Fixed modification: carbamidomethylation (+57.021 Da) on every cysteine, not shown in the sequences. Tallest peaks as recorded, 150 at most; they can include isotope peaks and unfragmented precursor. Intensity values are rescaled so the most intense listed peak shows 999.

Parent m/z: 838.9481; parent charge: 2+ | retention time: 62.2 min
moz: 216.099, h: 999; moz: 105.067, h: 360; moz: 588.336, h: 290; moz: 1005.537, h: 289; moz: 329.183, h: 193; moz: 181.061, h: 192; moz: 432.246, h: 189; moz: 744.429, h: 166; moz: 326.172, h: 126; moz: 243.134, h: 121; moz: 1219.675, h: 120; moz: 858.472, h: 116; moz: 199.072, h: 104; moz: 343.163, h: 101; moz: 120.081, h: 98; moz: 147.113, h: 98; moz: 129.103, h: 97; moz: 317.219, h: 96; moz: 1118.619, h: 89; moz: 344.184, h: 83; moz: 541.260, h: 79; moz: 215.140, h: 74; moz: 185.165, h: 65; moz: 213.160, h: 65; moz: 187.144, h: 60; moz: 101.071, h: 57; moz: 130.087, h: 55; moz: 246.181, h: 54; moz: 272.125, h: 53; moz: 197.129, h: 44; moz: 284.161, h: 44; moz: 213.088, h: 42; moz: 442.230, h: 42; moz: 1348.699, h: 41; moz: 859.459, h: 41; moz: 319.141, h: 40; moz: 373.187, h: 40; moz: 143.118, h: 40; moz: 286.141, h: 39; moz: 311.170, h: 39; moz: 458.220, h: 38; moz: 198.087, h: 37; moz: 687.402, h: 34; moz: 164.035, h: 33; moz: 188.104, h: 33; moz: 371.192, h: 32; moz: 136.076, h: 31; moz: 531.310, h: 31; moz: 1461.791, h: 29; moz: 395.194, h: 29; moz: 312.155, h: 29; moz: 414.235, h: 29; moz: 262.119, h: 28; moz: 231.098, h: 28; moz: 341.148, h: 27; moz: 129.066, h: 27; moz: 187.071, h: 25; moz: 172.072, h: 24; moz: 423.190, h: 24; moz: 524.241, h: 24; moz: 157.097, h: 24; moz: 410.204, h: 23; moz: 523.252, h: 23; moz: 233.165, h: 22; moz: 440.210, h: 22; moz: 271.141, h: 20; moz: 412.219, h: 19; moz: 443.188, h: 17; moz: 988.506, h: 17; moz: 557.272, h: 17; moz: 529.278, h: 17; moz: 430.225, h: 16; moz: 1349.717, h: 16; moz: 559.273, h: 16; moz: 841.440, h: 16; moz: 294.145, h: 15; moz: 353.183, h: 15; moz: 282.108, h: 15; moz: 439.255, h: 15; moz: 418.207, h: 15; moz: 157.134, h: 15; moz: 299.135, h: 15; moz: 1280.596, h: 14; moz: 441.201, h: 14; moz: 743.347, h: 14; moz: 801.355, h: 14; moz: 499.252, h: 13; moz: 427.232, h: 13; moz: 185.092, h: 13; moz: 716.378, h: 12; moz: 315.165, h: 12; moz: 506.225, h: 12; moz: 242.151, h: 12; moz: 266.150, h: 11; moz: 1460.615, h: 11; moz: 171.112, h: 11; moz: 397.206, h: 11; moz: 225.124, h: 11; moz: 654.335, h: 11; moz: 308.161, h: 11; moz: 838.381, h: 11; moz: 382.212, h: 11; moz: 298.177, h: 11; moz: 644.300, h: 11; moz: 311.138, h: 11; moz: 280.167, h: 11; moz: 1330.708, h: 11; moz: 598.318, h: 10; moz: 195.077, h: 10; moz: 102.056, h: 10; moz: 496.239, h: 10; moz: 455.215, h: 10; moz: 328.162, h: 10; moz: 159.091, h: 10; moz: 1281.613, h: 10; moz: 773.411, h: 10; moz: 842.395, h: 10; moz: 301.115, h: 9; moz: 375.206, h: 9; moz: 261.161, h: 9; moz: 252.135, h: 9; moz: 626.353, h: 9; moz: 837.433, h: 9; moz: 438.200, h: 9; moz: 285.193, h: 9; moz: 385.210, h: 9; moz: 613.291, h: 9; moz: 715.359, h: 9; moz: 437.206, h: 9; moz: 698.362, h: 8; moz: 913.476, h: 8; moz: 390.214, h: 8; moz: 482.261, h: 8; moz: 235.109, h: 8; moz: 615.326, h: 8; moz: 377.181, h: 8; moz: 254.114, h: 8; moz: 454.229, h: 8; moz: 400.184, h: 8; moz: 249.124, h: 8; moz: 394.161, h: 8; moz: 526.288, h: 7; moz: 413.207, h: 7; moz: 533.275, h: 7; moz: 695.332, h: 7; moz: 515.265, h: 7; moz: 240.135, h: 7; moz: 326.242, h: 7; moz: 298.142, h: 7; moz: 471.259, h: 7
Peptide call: SQLETIFNGVGVDAVK
Est. probability: 99%
Modified residues: none
Explained intensity: 72%
From protein: pyridoxal kinase (pdxK, A0A0B7GWD6)
Neutral mass: 1675.882 Da
Order not fixed by the main ion series: S1-Q2
Ions assigned:
mz,ion
101.07,imm Q
102.06,imm E
120.08,imm F
129.10,y1-H2O
130.09,y1-NH3
143.12,internal-AV-CO
147.11,y1
157.10,internal-GV
171.11,internal-AV
172.07,internal-NG
187.07,internal-DA
187.14,internal-TI-CO
188.10,a2
197.13,internal-TI-H2O
198.09,b2-H2O
199.07,b2-NH3
213.09,internal-ET-H2O
215.14,internal-TI
216.10,b2
225.12,internal-LE-H2O
231.10,internal-ET
233.17,internal-IF-CO
242.15,internal-QL
243.13,internal-LE
246.18,y2
261.16,internal-IF
262.12,internal-FN
271.14,internal-NGV
272.13,internal-GVD
286.14,internal-VDA
311.17,b3-H2O
312.16,b3-NH3
317.22,y3
319.14,internal-FNG
326.17,internal-LET-H2O
328.16,internal-NGVG
329.18,b3
343.16,internal-GVDA
344.18,internal-LET
353.18,internal-QLE-H2O
371.19,internal-QLE
375.21,internal-IFN
385.21,internal-VDAV
414.24,y4-H2O
418.21,internal-FNGV
432.25,y4
440.21,b4-H2O
441.20,b4-NH3
458.22,b4
531.31,y5
541.26,b5-H2O
559.27,b5
588.34,y6
654.34,b6-H2O
687.40,y7
744.43,y8
841.44,y9-NH3
858.47,y9
988.51,y10-NH3
1005.54,y10
1118.62,y11
1219.68,y12
1330.71,y13-H2O
1348.70,y13
1461.79,y14
Probable second peptide in the scan: VIIAGGDVDTFEEAIK [z=2] - b2 213.16, b3 326.24, b7 626.35, y7 837.43, y12 1280.60

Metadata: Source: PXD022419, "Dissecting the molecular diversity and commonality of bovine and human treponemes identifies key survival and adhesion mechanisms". Sample conditions: material: cell pellet. Protease for the digest: trypsin. Mass spectrometer used: Q Exactive.